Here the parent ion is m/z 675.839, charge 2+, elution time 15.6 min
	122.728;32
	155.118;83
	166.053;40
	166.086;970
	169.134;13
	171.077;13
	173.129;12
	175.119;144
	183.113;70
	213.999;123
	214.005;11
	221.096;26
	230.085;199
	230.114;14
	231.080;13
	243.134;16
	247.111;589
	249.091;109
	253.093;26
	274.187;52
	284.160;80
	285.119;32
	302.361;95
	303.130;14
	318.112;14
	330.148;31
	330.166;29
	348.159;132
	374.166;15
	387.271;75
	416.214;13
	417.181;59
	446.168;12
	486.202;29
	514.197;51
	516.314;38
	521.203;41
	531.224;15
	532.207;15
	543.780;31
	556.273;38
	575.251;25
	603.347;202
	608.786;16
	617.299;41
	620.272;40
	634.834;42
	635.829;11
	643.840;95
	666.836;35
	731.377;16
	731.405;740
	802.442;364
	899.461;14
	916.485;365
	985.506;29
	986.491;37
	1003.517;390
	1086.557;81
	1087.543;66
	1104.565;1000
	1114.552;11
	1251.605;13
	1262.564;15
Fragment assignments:
175.12 → y1
183.11 → b2-CH4SO
221.10 → int(M(ox)T-CO)
231.08 → int(M(ox)T-H2O)
243.13 → int(EL)
247.11 → b2
249.09 → int(M(ox)T)
274.19 → y2
284.16 → b3-CH4SO
285.12 → int(TSN-H2O)
303.13 → int(TSN)
330.15 → b3-H2O
330.17 → int(SEL)
348.16 → b3
374.17 → int(TSNA)
387.27 → y3
417.18 → b4-H2O
516.31 → y4
531.22 → b5-H2O
532.21 → b5-NH3
543.78 → y11-H2O^2+
556.27 → b6-CH4SO
603.35 → y5
617.30 → y12-H2O^2+
620.27 → b6
643.84 → prec-CH4SO^2+
666.84 → prec-H2O^2+
731.41 → y7
802.44 → y8
899.46 → y9-NH3
916.49 → y9
985.51 → y10-H2O
986.49 → y10-NH3
1003.52 → y10
1086.56 → y11-H2O
1087.54 → y11-NH3
1104.57 → y11
1251.61 → y12
Suggested sequence: VM(ox)TSNAGASELVR
Certainty: weak, 50%
Competing matches: VM(ox)TSNAGASEIVR, weak, 50%

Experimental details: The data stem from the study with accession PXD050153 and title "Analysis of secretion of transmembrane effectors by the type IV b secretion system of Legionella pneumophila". The origin of the sample is Legionella pneumophila. Enzymatic digestion was performed using trypsin. The fragmentation method was HCD, and the measurements were made on Q Exactive.